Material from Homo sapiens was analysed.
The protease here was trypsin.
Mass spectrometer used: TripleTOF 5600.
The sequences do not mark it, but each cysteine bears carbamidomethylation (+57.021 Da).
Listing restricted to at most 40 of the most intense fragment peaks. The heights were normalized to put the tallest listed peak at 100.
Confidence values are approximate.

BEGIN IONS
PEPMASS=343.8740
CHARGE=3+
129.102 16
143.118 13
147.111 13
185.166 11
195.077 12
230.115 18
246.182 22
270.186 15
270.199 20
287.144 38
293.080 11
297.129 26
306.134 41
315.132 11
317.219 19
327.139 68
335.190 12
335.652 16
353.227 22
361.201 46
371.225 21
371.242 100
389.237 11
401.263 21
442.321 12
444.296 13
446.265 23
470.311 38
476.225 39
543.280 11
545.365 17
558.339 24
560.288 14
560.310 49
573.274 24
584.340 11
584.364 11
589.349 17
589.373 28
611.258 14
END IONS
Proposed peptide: RLTVNEAVK (prob. 99%)
Modifications: none
Formula: C44H80N14O14
Calculated monoisotopic mass: 1028.5978 Da
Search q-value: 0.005
Source protein: Plectin (PLEC, Q15149)
Residues: 2884-2892
Species: Homo sapiens
Observed mass: 1028.600 Da
Marked peaks: y1 (147.111), y2 (246.182), y3 (317.219), y4 (446.265), y5 (560.310), b3 (371.242), b4 (470.311), y1-H2O (129.102), y5-NH3 (543.280), b3-H2O (353.227), int NEA (315.132)